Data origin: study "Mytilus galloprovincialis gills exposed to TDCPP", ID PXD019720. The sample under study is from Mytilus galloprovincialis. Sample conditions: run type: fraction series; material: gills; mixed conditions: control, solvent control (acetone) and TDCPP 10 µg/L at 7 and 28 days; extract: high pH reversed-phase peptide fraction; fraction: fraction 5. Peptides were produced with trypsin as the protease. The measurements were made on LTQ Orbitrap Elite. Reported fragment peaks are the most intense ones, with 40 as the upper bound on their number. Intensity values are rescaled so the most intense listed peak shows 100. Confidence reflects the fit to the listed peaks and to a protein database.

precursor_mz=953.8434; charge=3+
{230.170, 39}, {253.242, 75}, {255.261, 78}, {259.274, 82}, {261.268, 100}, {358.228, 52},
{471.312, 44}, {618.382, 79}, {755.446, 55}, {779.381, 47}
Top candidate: (tmt)-QLFHPEQLVTGK(tmt)EDAANNYAR (good, 90%)
Modifications: a TMT 6/10/11-plex tag on the N-terminus and a TMT 6/10/11-plex tag on K12
Formula: C121[13C]8H201N33[15N]2O38
Theoretical neutral mass: 2858.5081 Da
Error: +0.1 ppm
Explained intensity: 49%
Bond coverage: 5 of 20
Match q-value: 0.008
Observed mass: 2858.508 Da
Residues whose order the peaks leave open: P5-D14, A15-R21
Assignments: {"779.381": "y7", "358.228": "b1", "471.312": "b2", "618.382": "b3", "755.446": "b4", "230.170": "intact tag"}